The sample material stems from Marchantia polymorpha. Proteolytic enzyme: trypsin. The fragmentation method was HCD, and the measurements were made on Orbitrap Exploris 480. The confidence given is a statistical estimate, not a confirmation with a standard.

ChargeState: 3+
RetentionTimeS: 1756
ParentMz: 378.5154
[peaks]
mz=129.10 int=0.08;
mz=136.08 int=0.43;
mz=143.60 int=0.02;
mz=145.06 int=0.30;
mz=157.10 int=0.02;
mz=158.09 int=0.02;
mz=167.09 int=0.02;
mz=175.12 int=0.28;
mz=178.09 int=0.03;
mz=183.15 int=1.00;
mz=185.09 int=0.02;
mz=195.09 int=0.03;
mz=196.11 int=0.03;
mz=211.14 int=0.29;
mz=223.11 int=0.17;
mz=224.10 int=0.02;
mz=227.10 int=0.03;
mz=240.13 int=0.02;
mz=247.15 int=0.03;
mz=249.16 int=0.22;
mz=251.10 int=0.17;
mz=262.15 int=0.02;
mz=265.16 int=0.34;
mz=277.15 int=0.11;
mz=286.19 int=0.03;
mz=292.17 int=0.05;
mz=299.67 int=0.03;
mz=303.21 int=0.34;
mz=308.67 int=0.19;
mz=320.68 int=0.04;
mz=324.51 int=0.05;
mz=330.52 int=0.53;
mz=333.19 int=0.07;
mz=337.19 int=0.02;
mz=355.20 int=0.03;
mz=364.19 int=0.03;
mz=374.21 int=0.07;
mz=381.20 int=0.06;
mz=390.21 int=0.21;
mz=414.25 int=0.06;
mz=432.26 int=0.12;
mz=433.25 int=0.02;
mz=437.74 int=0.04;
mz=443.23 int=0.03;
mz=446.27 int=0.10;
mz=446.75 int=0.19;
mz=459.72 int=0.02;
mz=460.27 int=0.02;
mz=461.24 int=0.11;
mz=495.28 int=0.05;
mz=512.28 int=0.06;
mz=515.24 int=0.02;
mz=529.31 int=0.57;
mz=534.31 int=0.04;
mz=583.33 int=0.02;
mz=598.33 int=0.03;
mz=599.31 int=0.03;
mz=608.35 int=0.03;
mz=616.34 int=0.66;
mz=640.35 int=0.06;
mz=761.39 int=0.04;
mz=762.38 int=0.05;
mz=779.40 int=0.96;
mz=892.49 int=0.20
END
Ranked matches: {"SQDYGHLASR": 0.90}
Mods: none
Elemental formula: C47H72N16O17
Monoisotopic mass: 1132.5261 Da
Mass error: -1.6 ppm
Share of listed intensity explained: 13%
Bonds covered: 7 of 9
Peptide ends: one end was not made by the enzyme
Order not shown by the fragments: S1-Q2, D3-Y4
Ion assignments: imm. Y 136.08, y1 175.12, y4 446.27, y3 333.19, y6 640.35, y5++ 292.17, y6++ 320.68, y2 262.15, y1-NH3 158.09, y8++ 459.72, y9-NH3++ 515.24, y5 583.33